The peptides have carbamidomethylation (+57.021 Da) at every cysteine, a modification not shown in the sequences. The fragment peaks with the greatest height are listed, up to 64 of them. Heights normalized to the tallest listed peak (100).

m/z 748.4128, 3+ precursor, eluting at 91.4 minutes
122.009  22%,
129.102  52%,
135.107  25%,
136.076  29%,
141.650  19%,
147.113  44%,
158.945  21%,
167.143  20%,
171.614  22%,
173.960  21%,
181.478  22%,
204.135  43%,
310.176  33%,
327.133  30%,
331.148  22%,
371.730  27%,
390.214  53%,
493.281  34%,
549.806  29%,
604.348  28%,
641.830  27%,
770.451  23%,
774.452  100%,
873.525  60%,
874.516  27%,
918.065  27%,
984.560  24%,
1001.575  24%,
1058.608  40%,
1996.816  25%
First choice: [Carbamyl]-KREVTLVDNSGGAVGLTLWGK
Confidence: about even
Close rivals: K[Carbamyl]REVTLVDNSGGAVGLTLWGK (less likely)
The fragments leave the site open.
Explained peaks, assuming the first: y7 at 774.452, y8 at 873.525, y3 at 390.214, y1-H2O at 129.102, y1 at 147.113, y2 at 204.135, y11 at 1058.608, b9++ at 549.806, y5 at 604.348, b12-NH3++ at 641.830, y10 at 1001.575, b8 at 984.560, b6 at 770.451

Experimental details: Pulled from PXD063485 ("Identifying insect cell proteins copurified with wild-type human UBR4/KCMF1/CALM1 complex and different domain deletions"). Sample organism: Trichoplusia ni. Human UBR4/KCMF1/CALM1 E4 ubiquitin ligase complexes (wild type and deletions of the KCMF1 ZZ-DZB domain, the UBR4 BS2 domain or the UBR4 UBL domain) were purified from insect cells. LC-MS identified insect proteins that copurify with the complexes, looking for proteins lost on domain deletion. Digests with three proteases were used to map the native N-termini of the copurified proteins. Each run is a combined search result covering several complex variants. Sample details: strain: High Five cells; material: purified recombinant human UBR4/KCMF1/CALM1 complex with copurified insect proteins; extract: HisTrap affinity and size-exclusion purification. Protease used: trypsin. Peptides were fragmented with HCD and the spectra were recorded on Orbitrap Exploris 480.